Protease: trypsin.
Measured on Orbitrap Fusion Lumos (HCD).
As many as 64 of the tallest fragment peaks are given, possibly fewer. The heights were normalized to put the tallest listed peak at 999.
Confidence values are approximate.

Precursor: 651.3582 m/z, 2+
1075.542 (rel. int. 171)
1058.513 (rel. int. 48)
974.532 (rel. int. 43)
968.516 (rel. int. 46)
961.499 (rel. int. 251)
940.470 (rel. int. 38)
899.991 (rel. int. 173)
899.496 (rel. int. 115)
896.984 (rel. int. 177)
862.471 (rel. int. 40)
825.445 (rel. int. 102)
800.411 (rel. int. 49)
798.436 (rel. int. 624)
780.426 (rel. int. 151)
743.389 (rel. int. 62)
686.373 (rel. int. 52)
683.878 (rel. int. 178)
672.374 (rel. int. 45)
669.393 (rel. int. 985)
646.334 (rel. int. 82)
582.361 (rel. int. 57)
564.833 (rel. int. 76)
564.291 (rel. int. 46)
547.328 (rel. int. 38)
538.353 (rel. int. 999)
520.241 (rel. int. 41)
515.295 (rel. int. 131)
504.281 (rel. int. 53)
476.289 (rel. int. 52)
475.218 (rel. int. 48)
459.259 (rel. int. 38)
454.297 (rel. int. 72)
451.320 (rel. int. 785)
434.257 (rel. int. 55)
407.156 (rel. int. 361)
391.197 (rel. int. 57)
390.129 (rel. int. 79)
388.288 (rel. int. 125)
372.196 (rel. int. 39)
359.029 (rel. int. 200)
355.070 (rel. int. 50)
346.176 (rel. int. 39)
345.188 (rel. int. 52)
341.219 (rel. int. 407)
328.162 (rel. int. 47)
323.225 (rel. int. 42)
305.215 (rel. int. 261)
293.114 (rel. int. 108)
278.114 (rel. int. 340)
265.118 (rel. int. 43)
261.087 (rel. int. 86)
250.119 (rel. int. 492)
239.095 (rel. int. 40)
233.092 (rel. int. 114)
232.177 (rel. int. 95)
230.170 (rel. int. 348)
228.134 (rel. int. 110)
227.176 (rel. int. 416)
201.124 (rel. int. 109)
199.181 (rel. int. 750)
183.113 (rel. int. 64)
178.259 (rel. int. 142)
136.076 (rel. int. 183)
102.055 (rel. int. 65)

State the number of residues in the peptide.
8 residues in total.

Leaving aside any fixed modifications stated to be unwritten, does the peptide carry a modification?
Yes; a TMTpro tag on K8.

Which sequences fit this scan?
LINYEMSK(tmtpro)
Match probability: 99%
Runners-up: none close

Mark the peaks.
{"y1": 451.320, "y2": 538.353, "y3": 669.393, "y4": 798.436, "y5": 961.499, "y6": 1075.542, "b2": 227.176, "b3": 341.219, "b4": 504.281, "y4-18": 780.426, "y6-17": 1058.513, "a2": 199.181, "a4": 476.289, "internal-IN": 228.134, "internal-NY-28": 250.119, "internal-YE-28": 265.118, "internal-NY": 278.114, "internal-YE": 293.114, "internal-INY": 391.197, "internal-NYE": 407.156, "internal-INYE": 520.241, "Imm-E": 102.055, "Imm-Y": 136.076, "cleaved tag": 305.215}

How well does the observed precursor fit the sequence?
Against the calculated m/z of 651.3584, the error is -0.2 ppm.

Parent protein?
Mitochondrial pyruvate carrier 1 (Mpc1, P63030), residues 98 to 105.

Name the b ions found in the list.
b2, b3 and b4.